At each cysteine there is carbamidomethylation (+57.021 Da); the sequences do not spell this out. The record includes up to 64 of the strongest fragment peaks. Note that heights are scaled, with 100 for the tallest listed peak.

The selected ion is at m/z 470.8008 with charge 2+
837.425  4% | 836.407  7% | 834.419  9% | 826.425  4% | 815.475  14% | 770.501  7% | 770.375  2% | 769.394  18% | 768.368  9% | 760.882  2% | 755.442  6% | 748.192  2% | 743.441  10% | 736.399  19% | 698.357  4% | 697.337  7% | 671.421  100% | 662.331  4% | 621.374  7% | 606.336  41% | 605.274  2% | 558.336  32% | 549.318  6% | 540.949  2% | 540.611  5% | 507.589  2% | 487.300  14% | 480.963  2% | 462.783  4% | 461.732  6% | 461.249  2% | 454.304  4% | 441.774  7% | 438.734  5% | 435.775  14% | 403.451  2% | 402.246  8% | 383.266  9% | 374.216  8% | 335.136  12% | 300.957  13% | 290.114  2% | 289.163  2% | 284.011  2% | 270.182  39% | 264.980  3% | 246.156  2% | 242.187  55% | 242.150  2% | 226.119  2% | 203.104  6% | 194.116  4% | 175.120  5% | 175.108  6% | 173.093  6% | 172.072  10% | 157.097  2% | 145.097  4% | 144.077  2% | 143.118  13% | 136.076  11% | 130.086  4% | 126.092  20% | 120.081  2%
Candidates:
#1 K[Acetyl]VLALQAR | favoured, 65%
#2 [Acetyl]-KVLALQAR | outside chance, 30%
The site of the modification is ambiguous.
From protein: SRSF protein kinase 1 (SRPK1, Q96SB4) | Residues: 4-11
Fragment assignments (top candidate):
K(ac)-NH3 immonium	126.09
a1	143.12
y1	175.12
LQ internal	242.15
a2	242.19
y2	246.16
b2	270.18
y3	374.22
b3	383.27
b4	454.30
y4	487.30
y5	558.34
y6	671.42

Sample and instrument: The biological source of the sample is Homo sapiens. Digestion of the proteins employed trypsin. Fragment ions were generated by HCD.